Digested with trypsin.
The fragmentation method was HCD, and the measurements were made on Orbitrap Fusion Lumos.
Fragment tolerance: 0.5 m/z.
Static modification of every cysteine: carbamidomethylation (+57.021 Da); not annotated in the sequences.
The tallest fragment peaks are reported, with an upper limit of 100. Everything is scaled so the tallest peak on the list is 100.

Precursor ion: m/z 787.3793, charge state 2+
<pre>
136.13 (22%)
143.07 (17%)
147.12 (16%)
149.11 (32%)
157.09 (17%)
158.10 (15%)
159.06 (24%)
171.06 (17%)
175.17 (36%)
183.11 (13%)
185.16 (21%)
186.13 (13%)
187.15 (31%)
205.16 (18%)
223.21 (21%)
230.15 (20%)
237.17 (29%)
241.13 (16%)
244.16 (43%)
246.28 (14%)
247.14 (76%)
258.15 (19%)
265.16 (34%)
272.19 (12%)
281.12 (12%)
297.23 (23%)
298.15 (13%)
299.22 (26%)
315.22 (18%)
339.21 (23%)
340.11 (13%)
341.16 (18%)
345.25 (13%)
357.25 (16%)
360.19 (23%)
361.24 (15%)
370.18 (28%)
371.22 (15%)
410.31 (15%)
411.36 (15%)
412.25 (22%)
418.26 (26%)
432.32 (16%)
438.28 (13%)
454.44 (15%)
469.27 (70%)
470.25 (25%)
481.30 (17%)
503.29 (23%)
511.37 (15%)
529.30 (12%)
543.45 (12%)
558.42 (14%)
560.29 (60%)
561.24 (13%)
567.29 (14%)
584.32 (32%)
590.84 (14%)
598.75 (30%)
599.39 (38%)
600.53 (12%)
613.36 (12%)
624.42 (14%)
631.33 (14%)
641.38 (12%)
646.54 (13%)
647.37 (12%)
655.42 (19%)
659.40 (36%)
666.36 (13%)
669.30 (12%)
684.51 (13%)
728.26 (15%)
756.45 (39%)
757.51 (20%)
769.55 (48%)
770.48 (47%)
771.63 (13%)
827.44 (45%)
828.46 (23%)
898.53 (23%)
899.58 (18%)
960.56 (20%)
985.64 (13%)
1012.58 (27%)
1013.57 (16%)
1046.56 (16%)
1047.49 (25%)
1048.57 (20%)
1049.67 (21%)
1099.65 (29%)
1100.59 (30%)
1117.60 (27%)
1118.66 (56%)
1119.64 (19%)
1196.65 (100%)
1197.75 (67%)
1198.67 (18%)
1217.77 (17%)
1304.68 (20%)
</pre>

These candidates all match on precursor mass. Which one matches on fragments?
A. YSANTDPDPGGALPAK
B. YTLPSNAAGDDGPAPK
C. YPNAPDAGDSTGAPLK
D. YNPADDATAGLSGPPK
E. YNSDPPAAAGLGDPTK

The answer is B.

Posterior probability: 99%
Matched peaks: y1 (147.12) | a2 (237.17) | y2 (244.16) | b2-H2O (247.14) | b2 (265.16) | y3-H2O (297.23) | y3 (315.22) | b3-H2O (360.19) | y4 (412.25) | y5 (469.27) | y5 isotope (470.25) | y6-NH3 (567.29) | y6 (584.32) | y13^2+ (598.75) | y14^2+ (655.42) | b6-NH3 (659.40) | y8 (756.45) | y8 isotope (757.51) | y9 (827.44) | y9 isotope (828.46) | y10 (898.53) | y11 (1012.58) | y11 isotope (1013.57) | y12 (1099.65) | y13 (1196.65) | y13 isotope (1197.75)